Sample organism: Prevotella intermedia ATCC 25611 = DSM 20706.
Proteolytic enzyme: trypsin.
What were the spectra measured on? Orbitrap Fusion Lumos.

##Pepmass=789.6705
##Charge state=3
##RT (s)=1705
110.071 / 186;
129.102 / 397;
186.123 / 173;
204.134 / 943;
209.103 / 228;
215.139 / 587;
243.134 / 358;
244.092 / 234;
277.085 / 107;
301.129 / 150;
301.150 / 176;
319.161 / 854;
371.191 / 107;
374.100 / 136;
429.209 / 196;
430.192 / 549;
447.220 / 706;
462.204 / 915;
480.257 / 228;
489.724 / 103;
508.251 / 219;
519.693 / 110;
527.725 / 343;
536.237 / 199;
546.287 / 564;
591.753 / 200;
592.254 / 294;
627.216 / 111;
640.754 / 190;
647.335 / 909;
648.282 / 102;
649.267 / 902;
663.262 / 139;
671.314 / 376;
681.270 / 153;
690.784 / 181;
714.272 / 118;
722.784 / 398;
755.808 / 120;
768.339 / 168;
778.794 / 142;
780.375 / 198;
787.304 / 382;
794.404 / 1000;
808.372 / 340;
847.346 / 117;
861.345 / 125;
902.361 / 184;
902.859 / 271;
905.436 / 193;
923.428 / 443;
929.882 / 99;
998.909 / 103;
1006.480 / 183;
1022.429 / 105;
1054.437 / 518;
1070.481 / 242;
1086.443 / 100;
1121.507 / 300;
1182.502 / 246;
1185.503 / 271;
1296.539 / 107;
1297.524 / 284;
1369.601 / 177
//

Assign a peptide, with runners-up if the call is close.
1. LEQHYHDMQDM(ox)EFTVQDGK (very strong)

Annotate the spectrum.
ion	m/z
y7	794.404
y2	204.134
b7²⁺	462.204
y6	647.335
b10²⁺	649.267
y3	319.161
y4	447.220
a2	215.139
y5	546.287
y4-NH3	430.192
b8	1054.437
b11²⁺	722.784
y1-H2O	129.102
b12²⁺	787.304
b5	671.314
b2	243.134
b8²⁺	527.725
b6	808.372
y10-CH4SO	1121.507
b10	1297.524
b14-H2O²⁺ iso1	902.859
y10	1185.503
b9	1182.502
y9	1070.481
int(QD)	244.092
a4	480.257
b4	508.251
b9²⁺	591.753
a6	780.375
y4-H2O	429.209
y8-H2O	905.436
b10-NH3²⁺	640.754
immonium H	110.071
b14-H2O²⁺	902.361
y9-CH4SO	1006.480
y3-H2O	301.150
y2-H2O	186.123
precursor-CH4SO³⁺	768.339
int(HY)	301.129
b12-NH3²⁺	778.794
b11-NH3²⁺	714.272
int(M(ox)E)	277.085
b3	371.191
y11-NH3	1296.539
y16²⁺	998.909
y11-H2O²⁺	648.282

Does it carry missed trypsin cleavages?
It has none.

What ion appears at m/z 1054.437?
For m/z 1054.437, the assignment is b8: the first 8 residues (LEQHYHDM), charge 1+.

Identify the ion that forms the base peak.
m/z 794.404 is labelled y7, which refers to the last 7 residues (FTVQDGK), charge 1+.

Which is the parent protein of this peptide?
Pyruvate, phosphate dikinase (CTM50_00775, A0A2D3N8S9), residues 346 to 364; it is shared, with other genes numbering 8.